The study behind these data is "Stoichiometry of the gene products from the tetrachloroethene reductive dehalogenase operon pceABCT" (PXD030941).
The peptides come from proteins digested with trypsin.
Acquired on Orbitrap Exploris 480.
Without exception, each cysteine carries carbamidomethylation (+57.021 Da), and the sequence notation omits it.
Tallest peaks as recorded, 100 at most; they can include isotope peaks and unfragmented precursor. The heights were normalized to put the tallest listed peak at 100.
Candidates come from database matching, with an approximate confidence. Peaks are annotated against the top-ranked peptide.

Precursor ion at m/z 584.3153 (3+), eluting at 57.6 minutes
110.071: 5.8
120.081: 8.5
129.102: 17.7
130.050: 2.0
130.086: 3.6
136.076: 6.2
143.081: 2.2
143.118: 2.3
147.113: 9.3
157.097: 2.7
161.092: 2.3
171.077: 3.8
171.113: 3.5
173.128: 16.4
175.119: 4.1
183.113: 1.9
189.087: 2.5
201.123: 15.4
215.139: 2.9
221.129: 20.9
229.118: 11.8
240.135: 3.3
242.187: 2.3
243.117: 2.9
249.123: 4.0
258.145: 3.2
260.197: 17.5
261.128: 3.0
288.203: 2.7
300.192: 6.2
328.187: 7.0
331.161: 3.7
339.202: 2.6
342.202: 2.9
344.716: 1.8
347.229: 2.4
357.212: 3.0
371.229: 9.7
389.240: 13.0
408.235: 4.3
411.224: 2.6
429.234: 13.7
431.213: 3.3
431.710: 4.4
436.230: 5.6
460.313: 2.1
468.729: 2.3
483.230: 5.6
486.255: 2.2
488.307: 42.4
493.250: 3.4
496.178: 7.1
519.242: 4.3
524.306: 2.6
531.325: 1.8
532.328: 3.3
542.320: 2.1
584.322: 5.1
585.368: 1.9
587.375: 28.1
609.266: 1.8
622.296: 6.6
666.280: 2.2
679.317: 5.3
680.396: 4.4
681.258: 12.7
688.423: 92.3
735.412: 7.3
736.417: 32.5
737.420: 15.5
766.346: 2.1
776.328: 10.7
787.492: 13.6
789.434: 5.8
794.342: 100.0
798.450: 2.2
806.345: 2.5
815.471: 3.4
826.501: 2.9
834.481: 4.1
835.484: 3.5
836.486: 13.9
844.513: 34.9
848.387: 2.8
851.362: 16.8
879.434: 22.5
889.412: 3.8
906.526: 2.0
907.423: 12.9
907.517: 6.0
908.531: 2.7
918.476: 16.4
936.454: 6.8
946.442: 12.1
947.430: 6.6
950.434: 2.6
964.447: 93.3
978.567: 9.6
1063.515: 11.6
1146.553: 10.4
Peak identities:
110.071 → imm. H
129.102 → y1-H2O
130.086 → y1-NH3
143.118 → a2
147.113 → y1
157.097 → internal GV
171.113 → b2
173.128 → internal VT-CO
183.113 → internal VT-H2O
201.123 → internal VT
229.118 → internal DL
240.135 → internal GVT-H2O
242.187 → y2-H2O
258.145 → internal GVT
260.197 → y2
300.192 → internal VTV
328.187 → internal VVE
342.202 → internal VEL
344.716 → y6^2+
357.212 → internal GVTV
371.229 → y3-H2O
389.240 → y3
408.235 → a4
429.234 → internal TVVE
436.230 → b4
488.307 → y4
493.250 → b5
587.375 → y5
622.296 → b6
679.317 → b7
688.423 → y6
766.346 → a8
776.328 → b8-H2O
787.492 → y7
794.342 → b8
826.501 → y8-H2O
844.513 → y8
879.434 → a9
889.412 → b9-H2O
907.423 → b9
936.454 → a10
946.442 → b10-H2O
947.430 → b10-NH3
964.447 → b10
1063.515 → b11
1146.553 → b12-H2O
Candidate peptides:
1. LGQHGEGDLGVTVVELK, 99%
PTMs: none; Monoisotopic mass: 1749.9261 Da; Precursor error: -1.2 ppm; Intensity explained: 70%; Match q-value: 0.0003; Precursor neutral mass: 1749.924 Da; Order taken from the database: L1-G2, Q3-H4